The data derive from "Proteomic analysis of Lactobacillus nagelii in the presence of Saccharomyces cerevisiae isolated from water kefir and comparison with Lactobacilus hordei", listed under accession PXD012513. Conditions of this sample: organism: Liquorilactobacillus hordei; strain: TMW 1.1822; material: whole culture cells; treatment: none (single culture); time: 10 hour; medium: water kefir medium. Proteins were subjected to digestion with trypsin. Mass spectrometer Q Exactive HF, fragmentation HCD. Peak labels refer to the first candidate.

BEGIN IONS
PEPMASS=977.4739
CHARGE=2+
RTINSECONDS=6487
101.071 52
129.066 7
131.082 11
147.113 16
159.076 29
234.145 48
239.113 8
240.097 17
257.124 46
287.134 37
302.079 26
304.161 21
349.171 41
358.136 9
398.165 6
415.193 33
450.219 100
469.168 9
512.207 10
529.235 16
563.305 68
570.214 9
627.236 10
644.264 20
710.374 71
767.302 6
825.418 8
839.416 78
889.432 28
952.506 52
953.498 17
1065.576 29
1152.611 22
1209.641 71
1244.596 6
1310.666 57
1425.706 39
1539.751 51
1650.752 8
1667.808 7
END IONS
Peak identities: y1 at 147.113, y2 at 234.145, y3 at 349.171, y4 at 450.219, y5 at 563.305, y6 at 710.374, y7 at 839.416, y8 at 952.506, y9 at 1065.576, y10 at 1152.611, y11 at 1209.641, y13 at 1425.706, y14 at 1539.751, y15 at 1667.808, b2 at 159.076, b3 at 287.134, b4 at 415.193, b5 at 529.235, b6 at 644.264, y16-H2O^2 at 889.432, b4-NH3 at 398.165, b5-NH3 at 512.207, b6-NH3 at 627.236, a2 at 131.082, int. QQ at 257.124, int. QND at 358.136, imm. Q at 101.071
Leading candidate: SAQQNDTGSLIEFLTDSK (confident, 99%)
Calculated mass: 1952.9327 Da; Precursor error: +0.3 ppm; Bond coverage: 16 of 17; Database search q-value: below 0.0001; Organism: Liquorilactobacillus hordei